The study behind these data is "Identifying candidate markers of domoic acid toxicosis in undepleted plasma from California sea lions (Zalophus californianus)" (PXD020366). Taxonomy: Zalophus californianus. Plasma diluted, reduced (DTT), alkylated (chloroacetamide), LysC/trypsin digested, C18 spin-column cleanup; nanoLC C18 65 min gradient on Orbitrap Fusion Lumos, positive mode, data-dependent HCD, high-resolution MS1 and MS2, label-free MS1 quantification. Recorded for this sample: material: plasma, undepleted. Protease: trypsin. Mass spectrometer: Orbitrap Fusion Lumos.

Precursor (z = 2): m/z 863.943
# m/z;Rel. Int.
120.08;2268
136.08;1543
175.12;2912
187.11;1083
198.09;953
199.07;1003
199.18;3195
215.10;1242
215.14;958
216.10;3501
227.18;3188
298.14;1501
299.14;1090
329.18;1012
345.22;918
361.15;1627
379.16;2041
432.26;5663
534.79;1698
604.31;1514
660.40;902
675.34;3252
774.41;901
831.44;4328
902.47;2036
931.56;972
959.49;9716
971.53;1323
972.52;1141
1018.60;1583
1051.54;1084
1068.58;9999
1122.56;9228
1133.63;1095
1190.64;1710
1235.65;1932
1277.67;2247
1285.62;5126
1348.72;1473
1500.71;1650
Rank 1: LLSQYYGAGVAGDSGLR
Match confidence: secure
Could also be: none
Mods: none; Formula: C76H119N21O25; Theoretical neutral mass: 1725.8686 Da; Explained intensity: 64%; Protein's organism: Zalophus californianus; Neutral mass: 1725.871 Da; Residues whose order the peaks leave open: S3-Q4, G12-D13, G15-L16
Ion assignments: immonium Y (136.08) | y1 (175.12) | int. SQ-H2O (198.09) | a2 (199.18) | int. SQ (216.10) | b2 (227.18) | int. LSQ (329.18) | y3 (345.22) | int. SQY-H2O (361.15) | int. SQY (379.16) | y4 (432.26) | y6 (604.31) | y7 (675.34) | y8 (774.41) | y9 (831.44) | y10 (902.47) | y11 (959.49) | y12 (1122.56) | y13 (1285.62) | y15 (1500.71)